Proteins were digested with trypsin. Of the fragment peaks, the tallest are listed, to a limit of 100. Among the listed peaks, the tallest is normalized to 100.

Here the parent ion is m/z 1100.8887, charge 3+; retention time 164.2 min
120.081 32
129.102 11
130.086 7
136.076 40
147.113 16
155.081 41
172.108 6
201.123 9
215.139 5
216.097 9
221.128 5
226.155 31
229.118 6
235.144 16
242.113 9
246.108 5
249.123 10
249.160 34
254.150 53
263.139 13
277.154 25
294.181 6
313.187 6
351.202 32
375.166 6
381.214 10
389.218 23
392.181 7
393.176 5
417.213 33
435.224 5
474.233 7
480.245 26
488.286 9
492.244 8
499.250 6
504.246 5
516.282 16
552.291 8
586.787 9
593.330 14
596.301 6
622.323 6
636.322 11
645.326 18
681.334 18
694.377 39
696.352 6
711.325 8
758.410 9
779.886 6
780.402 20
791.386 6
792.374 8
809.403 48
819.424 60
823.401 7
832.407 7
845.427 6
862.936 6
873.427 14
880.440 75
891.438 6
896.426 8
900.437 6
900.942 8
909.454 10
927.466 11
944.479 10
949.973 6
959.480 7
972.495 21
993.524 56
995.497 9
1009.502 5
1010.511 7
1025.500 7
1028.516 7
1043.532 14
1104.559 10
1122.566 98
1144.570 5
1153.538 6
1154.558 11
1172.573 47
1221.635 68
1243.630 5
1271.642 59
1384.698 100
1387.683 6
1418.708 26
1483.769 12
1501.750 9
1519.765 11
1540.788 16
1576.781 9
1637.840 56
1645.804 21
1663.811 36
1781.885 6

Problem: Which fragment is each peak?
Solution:
* 120.081 = immonium F
* 129.102 = y1-H2O
* 130.086 = y1-NH3
* 136.076 = immonium Y
* 147.113 = y1
* 155.081 = internal PG
* 201.123 = internal LS
* 215.139 = internal TL
* 216.097 = internal SQ
* 221.128 = internal FT-CO
* 229.118 = internal EV
* 235.144 = internal VY-CO
* 242.113 = internal GSP
* 246.108 = internal TGS
* 249.123 = internal FT
* 249.160 = a2
* 254.150 = internal PGV
* 263.139 = internal VY
* 277.154 = b2
* 294.181 = y2
* 351.202 = y3
* 392.181 = internal YVE
* 393.176 = internal FTGS
* 417.213 = internal PGVY
* 474.233 = b4-H2O
* 480.245 = y4
* 492.244 = b4
* 516.282 = internal PGVYV
* 552.291 = internal PFHVA
* 586.787 = b10++
* 593.330 = y5
* 636.322 = b11++
* 645.326 = internal PGVYVE
* 681.334 = internal PFHVAE
* 694.377 = y6
* 779.886 = b14-H2O++
* 791.386 = y7-H2O
* 792.374 = y7-NH3
* 809.403 = y7
* 819.424 = y15++
* 823.401 = b15-H2O++
* 832.407 = b15++
* 845.427 = a7
* 862.936 = y16++
* 873.427 = b7
* 880.440 = y8
* 900.437 = b17-H2O++
* 900.942 = b17-H2O++ 13C
* 909.454 = b17++
* 949.973 = b18-H2O++
* 972.495 = b8
* 993.524 = y9
* 1043.532 = b9
* 1104.559 = y10-H2O
* 1122.566 = y10
* 1144.570 = a10
* 1154.558 = b21++
* 1172.573 = b10
* 1221.635 = y11
* 1271.642 = b11
* 1384.698 = y12
* 1418.708 = b12
* 1483.769 = y13
* 1501.750 = b13-H2O
* 1519.765 = b13
* 1540.788 = y14
* 1576.781 = b14
* 1637.840 = y15
* 1645.804 = b15-H2O
* 1663.811 = b15
* 1781.885 = y17

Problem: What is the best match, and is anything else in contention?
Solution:
1) YLSQPFHVAEVFTGSPGVYVELADTLEGFK [0.99]

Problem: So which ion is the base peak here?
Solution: Peak m/z 1384.698 -> y12: the last 12 residues (YVELADTLEGFK), charge 1+.

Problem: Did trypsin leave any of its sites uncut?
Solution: No missed sites.